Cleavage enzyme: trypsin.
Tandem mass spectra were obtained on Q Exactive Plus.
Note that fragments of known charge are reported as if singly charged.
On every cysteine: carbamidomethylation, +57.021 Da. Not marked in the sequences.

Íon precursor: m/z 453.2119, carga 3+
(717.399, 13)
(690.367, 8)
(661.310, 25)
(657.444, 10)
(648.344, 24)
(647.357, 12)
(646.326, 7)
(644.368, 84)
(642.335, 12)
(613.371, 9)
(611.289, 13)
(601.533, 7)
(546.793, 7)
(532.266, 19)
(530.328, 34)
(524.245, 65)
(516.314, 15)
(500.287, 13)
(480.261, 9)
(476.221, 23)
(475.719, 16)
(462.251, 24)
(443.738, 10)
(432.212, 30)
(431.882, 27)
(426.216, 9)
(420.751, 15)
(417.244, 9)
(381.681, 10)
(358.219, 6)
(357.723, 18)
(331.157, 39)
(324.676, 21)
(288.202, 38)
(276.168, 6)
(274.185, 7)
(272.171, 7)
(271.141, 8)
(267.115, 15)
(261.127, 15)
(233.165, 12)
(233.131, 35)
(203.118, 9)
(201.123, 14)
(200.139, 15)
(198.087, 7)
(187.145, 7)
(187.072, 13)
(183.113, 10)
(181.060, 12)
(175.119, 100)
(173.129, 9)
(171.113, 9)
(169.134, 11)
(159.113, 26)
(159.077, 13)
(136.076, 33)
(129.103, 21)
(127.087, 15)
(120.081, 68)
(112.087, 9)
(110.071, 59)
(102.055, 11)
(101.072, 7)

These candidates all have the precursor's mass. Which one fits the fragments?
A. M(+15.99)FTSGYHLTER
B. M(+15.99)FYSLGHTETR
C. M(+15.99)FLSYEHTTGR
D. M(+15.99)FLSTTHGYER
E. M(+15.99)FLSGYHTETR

M(+15.99)FLSTTHGYER, labeled D. b and y ions matched in the spectrum: 2 for A, 3 for B, 4 for C, 8 for D and 5 for E.

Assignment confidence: confident
Fragment ions:
E immonium: 102.055
H immonium: 110.071
R-17 immonium: 112.087
F immonium: 120.081
Y immonium: 136.076
y1: 175.119
a2: 267.115
y5^2: 331.157
y6^2: 381.681
prec-64^3: 431.882
y7^2: 432.212
y8^2: 475.719
y4: 524.245
y9^2: 532.266
y5: 661.310